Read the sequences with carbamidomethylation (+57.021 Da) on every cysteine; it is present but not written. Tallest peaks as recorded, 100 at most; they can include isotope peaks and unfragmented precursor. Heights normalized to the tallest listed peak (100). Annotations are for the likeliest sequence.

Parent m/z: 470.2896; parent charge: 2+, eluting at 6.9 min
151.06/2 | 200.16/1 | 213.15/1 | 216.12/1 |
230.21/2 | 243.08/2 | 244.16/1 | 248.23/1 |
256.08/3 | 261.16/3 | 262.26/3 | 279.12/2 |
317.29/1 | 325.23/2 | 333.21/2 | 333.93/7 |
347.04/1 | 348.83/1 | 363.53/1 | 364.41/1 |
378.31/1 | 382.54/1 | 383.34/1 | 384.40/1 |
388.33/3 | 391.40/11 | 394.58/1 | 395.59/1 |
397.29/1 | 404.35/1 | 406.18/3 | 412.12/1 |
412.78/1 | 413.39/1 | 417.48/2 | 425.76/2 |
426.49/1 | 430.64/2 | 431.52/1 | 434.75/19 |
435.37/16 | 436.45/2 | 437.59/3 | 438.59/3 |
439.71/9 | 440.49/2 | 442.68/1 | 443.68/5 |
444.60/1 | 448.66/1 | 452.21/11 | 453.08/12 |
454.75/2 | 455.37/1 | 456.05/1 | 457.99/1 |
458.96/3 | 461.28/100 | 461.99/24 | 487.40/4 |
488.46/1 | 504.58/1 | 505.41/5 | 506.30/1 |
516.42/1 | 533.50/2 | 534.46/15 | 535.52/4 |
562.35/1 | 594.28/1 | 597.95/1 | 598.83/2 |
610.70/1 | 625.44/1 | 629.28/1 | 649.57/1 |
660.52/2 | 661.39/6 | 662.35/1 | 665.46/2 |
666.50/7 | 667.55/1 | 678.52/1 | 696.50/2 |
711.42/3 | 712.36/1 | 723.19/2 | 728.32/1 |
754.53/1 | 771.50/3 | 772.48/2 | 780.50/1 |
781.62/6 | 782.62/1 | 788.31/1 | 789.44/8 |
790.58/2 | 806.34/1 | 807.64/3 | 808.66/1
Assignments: 151.06 = y1; 435.37 = y4; 534.46 = y5; 666.50 = y6; 333.93 = y6^2+; 781.62 = y7; 391.40 = y7^2+; 434.75 = y8^2+; 406.18 = b4; 505.41 = b5; 661.39 = b7; 789.44 = b8; 262.26 = y2-NH3; 256.08 = b3-H2O; 388.33 = b4-H2O; 487.40 = b5-H2O; 771.50 = b8-H2O; 461.28 = parent-H2O^2+; 436.45 = y4 iso1; 488.46 = b5-H2O iso1; 506.30 = b5 iso1; 535.52 = y5 iso1; 662.35 = b7 iso1; 667.55 = y6 iso1; 782.62 = y7 iso1; 790.58 = b8 iso1
Best hit: ASDK(+4)VGVQK(+4) (near certain)
Mods: a SILAC label on K4 and a SILAC label on K9
Molecular formula: C39H62[2H]8N12O14
Explained intensity: 60%
Residues the ladder does not order: G6-V7

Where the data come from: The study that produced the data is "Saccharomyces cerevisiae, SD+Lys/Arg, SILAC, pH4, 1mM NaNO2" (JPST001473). Source organism: Saccharomyces cerevisiae. The study asks how nitrite-derived reactive nitrogen species impair yeast ethanol fermentation, focusing on tyrosine nitration of pyruvate decarboxylase Pdc1. For proteomics, a SILAC design was used: light-labelled untreated cells and heavy-labelled cells treated with 1 mM acidified nitrite for 1 h were mixed, separated by SDS-PAGE, and the gel slices were digested and analysed to find nitrated or aminotyrosine peptides. Conditions of this sample: material: whole cells; medium: SD medium pH 4.0 with arginine and lysine; time: 1 h; extract: SDS-PAGE gel slice, trypsin digest; silac mix: light untreated control and heavy 1 mM NaNO2. Protease: trypsin. Setup: LTQ Orbitrap, CID. The fragment scans are low resolution (about ±0.5 m/z).